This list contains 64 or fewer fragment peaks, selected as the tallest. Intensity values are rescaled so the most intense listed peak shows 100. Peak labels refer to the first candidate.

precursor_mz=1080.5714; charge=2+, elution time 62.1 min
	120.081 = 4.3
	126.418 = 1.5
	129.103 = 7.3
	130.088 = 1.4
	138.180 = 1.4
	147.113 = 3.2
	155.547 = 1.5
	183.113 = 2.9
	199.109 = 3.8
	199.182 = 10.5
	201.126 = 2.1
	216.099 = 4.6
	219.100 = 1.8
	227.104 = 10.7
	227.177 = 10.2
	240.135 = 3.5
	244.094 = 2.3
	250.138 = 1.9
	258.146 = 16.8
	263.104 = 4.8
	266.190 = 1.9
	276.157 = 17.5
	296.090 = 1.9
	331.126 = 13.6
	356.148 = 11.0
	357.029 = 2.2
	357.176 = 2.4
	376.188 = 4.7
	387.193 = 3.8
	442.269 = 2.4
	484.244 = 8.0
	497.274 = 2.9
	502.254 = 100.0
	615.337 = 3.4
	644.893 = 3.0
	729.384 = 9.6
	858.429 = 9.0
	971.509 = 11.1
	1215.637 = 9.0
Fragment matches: 147.113 (y1 +K), 276.157 (y2 +E), 502.254 (y4 +PE), 615.337 (y5 +I), 729.384 (y6 +N), 858.429 (y7 +E), 971.509 (y8 +L), 1215.637 (y10 +ML), 227.177 (b2 +IL), 442.269 (b4 +SQ), 129.103 (y1-H2O), 130.088 (y1-NH3), 258.146 (y2-H2O), 387.193 (y3-H2O), 484.244 (y4-H2O), 199.182 (a2), 183.113 (int. LS-H2O), 199.109 (int. PE-CO), 201.126 (int. LS), 216.099 (int. SQ), 227.104 (int. PE), 244.094 (int. QD), 263.104 (int. DF), 331.126 (int. SQD), 356.148 (int. PEE), 376.188 (int. DFL), 120.081 (imm(F))
ID: ILSQDFLQMLLENIPEEK (0.99)
Modifications: none | Theoretical neutral mass: 2159.1184 Da | Explained intensity: 92% | Observed mass: 2159.128 Da | Stretches of unproven order: S3-Q4, D5-Q8, M9-L10, P15-E16

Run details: Sample from Homo sapiens. The spectra were recorded with HCD fragmentation.